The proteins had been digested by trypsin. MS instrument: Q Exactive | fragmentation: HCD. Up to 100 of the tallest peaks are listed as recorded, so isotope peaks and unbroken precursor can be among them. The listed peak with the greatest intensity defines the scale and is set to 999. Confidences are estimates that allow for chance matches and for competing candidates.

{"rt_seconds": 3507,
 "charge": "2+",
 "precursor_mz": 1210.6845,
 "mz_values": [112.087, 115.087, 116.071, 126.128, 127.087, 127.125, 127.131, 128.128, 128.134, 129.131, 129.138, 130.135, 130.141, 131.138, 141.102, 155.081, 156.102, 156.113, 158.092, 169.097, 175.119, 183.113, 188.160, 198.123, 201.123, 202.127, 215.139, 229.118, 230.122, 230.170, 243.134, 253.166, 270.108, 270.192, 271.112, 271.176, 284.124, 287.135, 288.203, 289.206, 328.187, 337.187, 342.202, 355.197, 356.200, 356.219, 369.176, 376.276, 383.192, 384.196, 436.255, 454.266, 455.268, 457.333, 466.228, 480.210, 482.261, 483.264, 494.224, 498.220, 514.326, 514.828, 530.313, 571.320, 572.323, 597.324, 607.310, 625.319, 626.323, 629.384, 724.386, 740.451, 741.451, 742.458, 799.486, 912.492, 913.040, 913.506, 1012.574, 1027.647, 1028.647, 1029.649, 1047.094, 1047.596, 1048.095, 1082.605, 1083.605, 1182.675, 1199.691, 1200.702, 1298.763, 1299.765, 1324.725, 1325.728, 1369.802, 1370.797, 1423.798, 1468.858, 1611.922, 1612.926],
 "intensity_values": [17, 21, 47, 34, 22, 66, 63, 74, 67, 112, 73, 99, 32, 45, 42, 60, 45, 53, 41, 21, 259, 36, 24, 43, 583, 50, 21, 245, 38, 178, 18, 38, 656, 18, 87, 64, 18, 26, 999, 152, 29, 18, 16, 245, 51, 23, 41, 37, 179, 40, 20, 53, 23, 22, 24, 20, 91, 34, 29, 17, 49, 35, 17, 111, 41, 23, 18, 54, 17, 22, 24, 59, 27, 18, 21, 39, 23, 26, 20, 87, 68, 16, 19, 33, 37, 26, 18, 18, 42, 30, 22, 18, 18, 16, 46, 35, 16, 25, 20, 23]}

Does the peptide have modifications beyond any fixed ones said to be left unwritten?
The answer is yes: a TMT 6/10/11-plex tag on K15.

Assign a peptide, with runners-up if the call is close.
DIVPGDIVEIAVGDK(+229.16)VPADIR - firm

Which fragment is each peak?
- 288.203: y2
- 270.108: int. PGD
- 201.123: a2
- 175.119: y1
- 229.118: b2
- 383.192: int. PGDI
- 230.170: intact tag
- 289.206: y2 isotope
- 129.131: reporter ion
- 571.320: y5
- 130.135: reporter ion
- 482.261: b5
- 271.112: int. PGD isotope
- 1027.647: y7
- 128.128: reporter ion
- 129.138: reporter ion
- 1028.647: y7 isotope
- 128.134: reporter ion
- 127.125: reporter ion
- 271.176: y2-NH3
- 127.131: reporter ion
- 155.081: int. PG
- 454.266: a5
- 202.127: a2 isotope
- 1369.802: y11
- 131.138: reporter ion
- 1199.691: y9
- 141.102: int. PA-CO
- 572.323: y5 isotope
- 158.092: y1-NH3
- 369.176: int. VPGD
- 384.196: int. PGDI isotope
- 230.122: b2 isotope
- 1048.095: y18++ 2nd isotope
- 1370.797: y11 isotope
- 126.128: reporter ion
- 483.264: b5 isotope
- 1047.596: y18++ isotope
- 130.141: reporter ion
- 1200.702: y9 isotope
- 328.187: b3
- 1612.926: y13 isotope
- 455.268: a5 isotope
- 629.384: int. VGDK(+229.16)
- 457.333: int. K(+229.16)V
- 127.087: int. PG-CO
- 1298.763: y10
- 215.139: int. EI-CO
- 169.097: int. PA
- 1611.922: y13
- 1047.094: y18++
- 284.124: int. PAD
- 270.192: y2-H2O
- 1299.765: y10 isotope
- 243.134: int. EI
- 1182.675: y9-NH3
- 112.087: imm R-NH3
- 530.313: int. GDK(+229.16)
- 1029.649: y7 2nd isotope
- 342.202: int. IVE

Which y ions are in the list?
y1, y2, y5, y7, y9, y10, y11, y13 and y18.

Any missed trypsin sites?
Missed cleavage count: 1; located after K15.

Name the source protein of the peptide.
Sarcoplasmic/endoplasmic reticulum calcium ATPase 2 (Atp2a2, O55143), residues 144 to 164.

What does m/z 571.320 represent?
For m/z 571.320, the assignment is y5: the last 5 residues (PADIR), charge 1+.